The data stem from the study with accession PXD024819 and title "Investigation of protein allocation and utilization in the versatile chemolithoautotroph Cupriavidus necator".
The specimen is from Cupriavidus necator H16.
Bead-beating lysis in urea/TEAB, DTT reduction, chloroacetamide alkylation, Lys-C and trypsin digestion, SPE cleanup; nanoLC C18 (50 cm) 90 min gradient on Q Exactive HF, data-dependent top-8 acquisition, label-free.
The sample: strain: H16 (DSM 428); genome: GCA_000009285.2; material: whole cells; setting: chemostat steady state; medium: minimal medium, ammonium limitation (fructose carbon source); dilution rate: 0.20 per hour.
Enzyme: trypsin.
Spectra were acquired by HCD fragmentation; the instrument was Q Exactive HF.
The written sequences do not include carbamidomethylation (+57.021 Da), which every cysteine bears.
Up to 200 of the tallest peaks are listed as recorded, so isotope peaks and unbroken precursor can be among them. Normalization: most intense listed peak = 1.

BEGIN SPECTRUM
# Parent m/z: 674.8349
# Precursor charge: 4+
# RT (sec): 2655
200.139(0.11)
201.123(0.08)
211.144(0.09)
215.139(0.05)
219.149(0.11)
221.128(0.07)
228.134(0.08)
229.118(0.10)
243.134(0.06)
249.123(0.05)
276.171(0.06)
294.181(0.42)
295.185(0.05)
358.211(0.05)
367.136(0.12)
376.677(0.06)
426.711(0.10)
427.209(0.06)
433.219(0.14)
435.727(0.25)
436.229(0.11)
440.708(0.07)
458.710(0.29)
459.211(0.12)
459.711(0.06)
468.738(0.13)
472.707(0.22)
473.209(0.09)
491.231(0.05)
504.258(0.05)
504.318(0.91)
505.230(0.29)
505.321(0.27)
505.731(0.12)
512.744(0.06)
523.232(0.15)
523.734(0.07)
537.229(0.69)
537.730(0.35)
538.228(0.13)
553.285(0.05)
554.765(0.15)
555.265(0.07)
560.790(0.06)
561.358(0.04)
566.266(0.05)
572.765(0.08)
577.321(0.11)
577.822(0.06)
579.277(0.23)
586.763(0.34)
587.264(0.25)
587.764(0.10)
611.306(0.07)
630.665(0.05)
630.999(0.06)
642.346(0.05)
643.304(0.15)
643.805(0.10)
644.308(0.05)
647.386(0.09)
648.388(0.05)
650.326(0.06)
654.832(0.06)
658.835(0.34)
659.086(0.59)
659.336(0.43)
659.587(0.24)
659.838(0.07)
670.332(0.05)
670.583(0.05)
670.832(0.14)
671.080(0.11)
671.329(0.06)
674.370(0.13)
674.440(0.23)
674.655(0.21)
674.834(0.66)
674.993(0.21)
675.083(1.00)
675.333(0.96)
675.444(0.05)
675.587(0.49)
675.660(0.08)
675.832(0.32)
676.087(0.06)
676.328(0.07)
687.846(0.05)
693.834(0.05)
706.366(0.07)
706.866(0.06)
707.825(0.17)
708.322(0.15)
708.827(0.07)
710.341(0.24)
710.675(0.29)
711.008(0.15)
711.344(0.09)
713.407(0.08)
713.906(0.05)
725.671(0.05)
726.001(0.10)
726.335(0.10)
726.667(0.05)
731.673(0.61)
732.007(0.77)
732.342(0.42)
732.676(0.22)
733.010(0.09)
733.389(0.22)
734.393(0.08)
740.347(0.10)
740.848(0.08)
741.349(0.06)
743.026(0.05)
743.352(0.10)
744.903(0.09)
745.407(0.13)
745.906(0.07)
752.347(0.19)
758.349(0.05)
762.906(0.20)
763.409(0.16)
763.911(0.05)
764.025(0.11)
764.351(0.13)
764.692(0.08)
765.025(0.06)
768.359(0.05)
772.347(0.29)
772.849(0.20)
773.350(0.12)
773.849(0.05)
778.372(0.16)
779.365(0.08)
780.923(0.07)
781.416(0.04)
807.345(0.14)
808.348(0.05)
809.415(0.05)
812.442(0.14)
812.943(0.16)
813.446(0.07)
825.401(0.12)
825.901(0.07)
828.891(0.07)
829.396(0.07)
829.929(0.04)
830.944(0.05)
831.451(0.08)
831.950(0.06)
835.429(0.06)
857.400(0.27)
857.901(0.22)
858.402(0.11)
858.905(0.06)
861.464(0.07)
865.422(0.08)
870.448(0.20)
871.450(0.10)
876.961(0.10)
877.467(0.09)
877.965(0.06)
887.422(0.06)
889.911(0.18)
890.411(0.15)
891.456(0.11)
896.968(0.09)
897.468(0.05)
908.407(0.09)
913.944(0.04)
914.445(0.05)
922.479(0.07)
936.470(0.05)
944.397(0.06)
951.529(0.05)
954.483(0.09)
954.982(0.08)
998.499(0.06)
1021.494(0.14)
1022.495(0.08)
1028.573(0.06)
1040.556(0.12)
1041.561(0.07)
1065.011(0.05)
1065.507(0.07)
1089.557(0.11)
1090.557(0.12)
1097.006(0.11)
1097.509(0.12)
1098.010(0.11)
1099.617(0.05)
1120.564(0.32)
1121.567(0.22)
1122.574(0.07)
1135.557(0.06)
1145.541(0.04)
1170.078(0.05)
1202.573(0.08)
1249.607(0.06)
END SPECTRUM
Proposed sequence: LM[Oxidation]RETCHEVLEELGLHNDPLFK
Certainty: firm
Other contenders: -
Calculated monoisotopic mass: 2695.3098 Da
Precursor mass error: +0.3 ppm
Explained intensity: 61%
Bond coverage: 14 of 21
Protein: Citrate synthase (cisY, Q0K8G2)
Order not shown by the fragments: L1-C6, N17-D18, F21-K22
Annotation:
| m/z | ion |
|---|---|
| 675.08 | precursor++++ isotope |
| 675.33 | precursor++++ 2nd isotope |
| 504.32 | y4 |
| 732.01 | b18+++ isotope |
| 537.23 | b8++ |
| 674.83 | precursor++++ |
| 731.67 | b18+++ |
| 659.09 | precursor-CH4SO++++ isotope |
| 675.59 | precursor++++ 3rd isotope |
| 659.34 | precursor-CH4SO++++ 2nd isotope |
| 732.34 | b18+++ 2nd isotope |
| 294.18 | y2 |
| 537.73 | b8++ isotope |
| 658.84 | precursor-CH4SO++++ |
| 586.76 | b9++ |
| 772.35 | b12++ |
| 857.40 | b14++ |
| 505.32 | y4 isotope |
| 435.73 | y7++ |
| 587.26 | b9++ isotope |
| 659.59 | precursor-CH4SO++++ 3rd isotope |
| 733.39 | y6 |
| 472.71 | b7++ |
| 732.68 | b18+++ 3rd isotope |
| 857.90 | b14++ isotope |
| 772.85 | b12++ isotope |
| 762.91 | y13++ |
| 870.45 | y7 |
| 707.83 | b11++ |
| 763.41 | y13++ isotope |
| 812.94 | y14++ isotope |
| 708.32 | b11++ isotope |
| 643.30 | b10++ |
| 812.44 | y14++ |
| 670.83 | precursor-NH3++++ isotope |
| 807.35 | b6 |
| 538.23 | b8++ 2nd isotope |
| 773.35 | b12++ 2nd isotope |
| 1097.51 | b18++ isotope |
| 1040.56 | y9 |
| 367.14 | internal-HND |
| 1098.01 | b18++ 2nd isotope |
| 1097.01 | b18++ |
| 858.40 | b14++ 2nd isotope |
| 577.32 | y10++ |
| 436.23 | y7++ isotope |
| 671.08 | precursor-NH3++++ 2nd isotope |
| 764.03 | b19+++ |
| 876.96 | y15++ |
| 229.12 | internal-EV |
| 871.45 | y7 isotope |
| 587.76 | b9++ 2nd isotope |
| 743.35 | b6-CH4SO |
| 643.81 | b10++ isotope |
| 473.21 | b7++ isotope |
| 211.14 | internal-PL |
| 877.47 | y15++ isotope |
| 734.39 | y6 isotope |
| 201.12 | internal-EV-CO |
| 708.83 | b11++ 2nd isotope |
| 829.40 | b13++ isotope |
| 813.45 | y14++ 2nd isotope |
| 828.89 | b13++ |
| 706.37 | y12++ |
| 1041.56 | y9 isotope |
| 631.00 | y16+++ isotope |
| 276.17 | y2-H2O |
| 577.82 | y10++ isotope |
| 243.13 | internal-LE |
| 858.91 | b14++ 3rd isotope |
| 706.87 | y12++ isotope |
| 671.33 | precursor-NH3++++ 3rd isotope |
| 877.97 | y15++ 2nd isotope |
| 808.35 | b6 isotope |
| 763.91 | y13++ 2nd isotope |
| 670.58 | precursor-NH3++++ |
| 644.31 | b10++ 2nd isotope |
| 358.21 | internal-PLF |
| 914.45 | b15++ isotope |
| 215.14 | internal-LE-CO |
| 295.19 | y2 isotope |
| 773.85 | b12++ 3rd isotope |
| 630.67 | y16+++ |
| 670.33 | precursor-H2O++++ |
| 913.94 | b15++ |
| 1145.54 | b19++ |
Probably mixed in: RGDIGSTAEHYALEAFER, 3+, precursor 674.66. Ions: y7 835.43, b9 887.42, y8 998.50, y9 1135.56